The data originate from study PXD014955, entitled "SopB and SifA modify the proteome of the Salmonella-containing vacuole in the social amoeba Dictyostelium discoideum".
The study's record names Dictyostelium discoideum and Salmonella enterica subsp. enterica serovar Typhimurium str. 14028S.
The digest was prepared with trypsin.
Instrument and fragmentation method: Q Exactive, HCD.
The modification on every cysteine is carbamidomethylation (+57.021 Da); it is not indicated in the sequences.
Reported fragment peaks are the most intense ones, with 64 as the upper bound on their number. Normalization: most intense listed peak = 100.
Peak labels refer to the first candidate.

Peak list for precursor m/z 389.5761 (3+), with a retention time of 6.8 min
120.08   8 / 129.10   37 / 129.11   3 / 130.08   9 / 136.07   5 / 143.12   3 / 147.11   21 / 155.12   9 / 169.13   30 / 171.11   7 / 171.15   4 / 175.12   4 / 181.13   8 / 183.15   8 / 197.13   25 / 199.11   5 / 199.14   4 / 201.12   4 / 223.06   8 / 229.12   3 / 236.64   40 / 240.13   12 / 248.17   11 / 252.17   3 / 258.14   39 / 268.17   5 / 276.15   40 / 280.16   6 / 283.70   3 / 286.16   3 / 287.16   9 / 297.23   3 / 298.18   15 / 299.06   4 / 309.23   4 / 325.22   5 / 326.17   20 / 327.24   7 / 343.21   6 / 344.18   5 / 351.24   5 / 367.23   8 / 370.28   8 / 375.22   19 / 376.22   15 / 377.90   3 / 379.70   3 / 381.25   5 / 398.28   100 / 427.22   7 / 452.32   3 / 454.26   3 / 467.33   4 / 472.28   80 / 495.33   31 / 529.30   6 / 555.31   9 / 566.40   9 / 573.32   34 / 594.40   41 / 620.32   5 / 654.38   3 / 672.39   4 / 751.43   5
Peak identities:
| m/z | ion |
|---|---|
| 147.11 | y1 +K |
| 276.15 | y2 +E |
| 375.22 | y3 +V |
| 472.28 | y4 +P |
| 236.64 | y4^2 |
| 573.32 | y5 +T |
| 287.16 | y5^2 |
| 672.39 | y6 +V |
| 327.24 | b3 +KVV |
| 398.28 | b4 +A |
| 495.33 | b5 +P |
| 248.17 | b5^2 |
| 594.40 | b6 +V |
| 129.10 | y1-H2O |
| 130.08 | y1-NH3 |
| 258.14 | y2-H2O |
| 454.26 | y4-H2O |
| 555.31 | y5-H2O |
| 654.38 | y6-H2O |
| 751.43 | y7-H2O |
| 376.22 | y7-H2O^2 |
| 309.23 | b3-H2O |
| 155.12 | b3-H2O^2 |
| 381.25 | b4-NH3 |
| 370.28 | a4 |
| 467.33 | a5 |
| 566.40 | a6 |
| 169.13 | int(PV-CO) |
| 171.11 | int(VA) |
| 171.15 | int(VV-CO) |
| 197.13 | int(PV) |
| 199.11 | int(TP) |
| 199.14 | int(VV) |
| 201.12 | int(VT) |
| 229.12 | int(VE) |
| 268.17 | int(VAP) |
| 280.16 | int(PVT-H2O) |
| 298.18 | int(PVT) |
| 326.17 | int(PVE) |
| 367.23 | int(VVAP) |
| 427.22 | int(TPVE) |
Best candidate: KVVAPVTPVEK
Posterior probability: 99%
Modified residues: none | Calculated mass: 1165.7071 Da | Mass error: -0.5 ppm | Protein match: Large ribosomal subunit protein eL6 (rpl6, Q54D63) | Species: Dictyostelium discoideum